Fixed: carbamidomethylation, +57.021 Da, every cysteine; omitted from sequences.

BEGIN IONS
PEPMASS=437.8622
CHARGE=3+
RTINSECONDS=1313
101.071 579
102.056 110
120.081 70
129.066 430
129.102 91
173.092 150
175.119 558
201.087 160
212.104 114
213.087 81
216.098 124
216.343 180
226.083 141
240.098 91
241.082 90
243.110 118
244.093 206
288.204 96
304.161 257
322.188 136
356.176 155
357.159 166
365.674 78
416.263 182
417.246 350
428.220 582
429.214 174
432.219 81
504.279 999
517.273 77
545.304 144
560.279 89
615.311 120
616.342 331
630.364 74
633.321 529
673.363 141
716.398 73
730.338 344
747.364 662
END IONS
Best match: KDPYPEEM[+15.9949]MR
Confidence: 0.35
Other contenders: KDPYPEEMM[+15.9949]R (confidence 0.25)
The peaks do not settle the modification site.
Assigned peaks, assuming the first:
102.06  imm(E)
175.12  y1
357.16  b6-NH3++
365.67  b6++
730.34  b6
Looks chimeric with: GANESLER (2+, m/z 438.22): b2 129.07, b3 243.11, y2 304.16, y3 417.25, y4 504.28, y5 633.32, y6 747.36

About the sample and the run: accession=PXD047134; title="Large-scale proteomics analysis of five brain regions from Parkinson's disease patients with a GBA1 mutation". The material is from Homo sapiens. The sample: material: brain tissue; clinical group: idiopathic Parkinson's disease. Protein cleavage by trypsin. Tandem mass spectra were obtained on Q Exactive HF by means of HCD fragmentation.